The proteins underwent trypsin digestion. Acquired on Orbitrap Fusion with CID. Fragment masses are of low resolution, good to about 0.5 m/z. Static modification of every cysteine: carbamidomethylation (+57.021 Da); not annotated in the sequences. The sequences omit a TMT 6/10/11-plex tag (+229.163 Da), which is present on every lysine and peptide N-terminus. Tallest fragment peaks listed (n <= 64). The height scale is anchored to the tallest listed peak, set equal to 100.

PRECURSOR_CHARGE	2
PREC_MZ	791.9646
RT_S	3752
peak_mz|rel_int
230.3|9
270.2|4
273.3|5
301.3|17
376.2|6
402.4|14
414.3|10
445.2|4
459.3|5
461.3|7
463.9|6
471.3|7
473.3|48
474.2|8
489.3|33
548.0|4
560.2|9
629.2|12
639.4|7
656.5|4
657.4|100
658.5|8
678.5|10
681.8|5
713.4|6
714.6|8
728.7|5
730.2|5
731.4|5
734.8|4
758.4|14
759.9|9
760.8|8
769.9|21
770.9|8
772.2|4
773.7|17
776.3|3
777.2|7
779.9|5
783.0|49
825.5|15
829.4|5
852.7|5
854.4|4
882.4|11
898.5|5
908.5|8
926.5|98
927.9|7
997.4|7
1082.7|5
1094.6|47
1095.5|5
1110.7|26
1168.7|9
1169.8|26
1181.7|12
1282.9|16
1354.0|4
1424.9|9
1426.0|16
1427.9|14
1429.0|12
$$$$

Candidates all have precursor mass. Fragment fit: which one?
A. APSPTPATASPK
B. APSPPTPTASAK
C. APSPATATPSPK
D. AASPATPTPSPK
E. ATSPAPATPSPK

The answer is ATSPAPATPSPK, option E.

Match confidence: 99%
Ion assignments: y4 or b5 = 657.4 | y7 = 926.5 | precursor-H2O²⁺ = 783.0 | y2 = 473.3 | y9 = 1094.6 | b3 = 489.3 | b10 = 1110.7 | b1 = 301.3 | y11 = 1282.9 | b7 = 825.5 | y5 = 758.4 | b2 = 402.4 | y10 = 1181.7 | y3 = 560.2 | y2+i = 474.2 | a3 = 461.3 | b3-H2O = 471.3 | y1 = 376.2 | y7²⁺ = 463.9 | y6 = 829.4 | a1 = 273.3 | a8 = 898.5 | y9+i = 1095.5 | y9²⁺ = 548.0